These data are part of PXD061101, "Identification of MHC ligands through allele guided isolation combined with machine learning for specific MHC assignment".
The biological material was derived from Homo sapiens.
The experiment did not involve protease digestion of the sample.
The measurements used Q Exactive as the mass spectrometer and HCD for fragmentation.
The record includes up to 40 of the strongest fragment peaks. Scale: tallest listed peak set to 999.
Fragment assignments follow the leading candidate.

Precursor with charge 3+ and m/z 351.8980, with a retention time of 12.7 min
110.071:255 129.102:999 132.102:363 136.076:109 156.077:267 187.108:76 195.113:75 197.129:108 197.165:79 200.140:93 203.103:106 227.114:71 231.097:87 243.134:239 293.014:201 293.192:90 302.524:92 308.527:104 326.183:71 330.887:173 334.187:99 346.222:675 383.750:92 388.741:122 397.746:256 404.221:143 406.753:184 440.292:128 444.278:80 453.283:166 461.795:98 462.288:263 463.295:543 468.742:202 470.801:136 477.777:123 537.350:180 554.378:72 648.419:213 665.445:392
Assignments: 132.10 y(1), 406.75 y(7)(2+), 463.30 y(8)(2+), 665.45 b(6), 461.80 b(8)(2+), 243.13 y(2)-H2O, 397.75 y(7)-H2O(2+), 648.42 b(6)-NH3, 453.28 b(8)-NH3(2+), 346.22 parent-NH3(3+)
Likeliest peptide: KIRPVAKEL [firm, 99%]
Chemical formula: C48H88N14O12 | Monoisotopic mass: 1052.6706 Da | Backbone bonds with an ion: 4 of 8 | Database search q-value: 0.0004 | Precursor neutral mass: 1052.672 Da | Order not shown by the fragments: R3-A6, K7-E8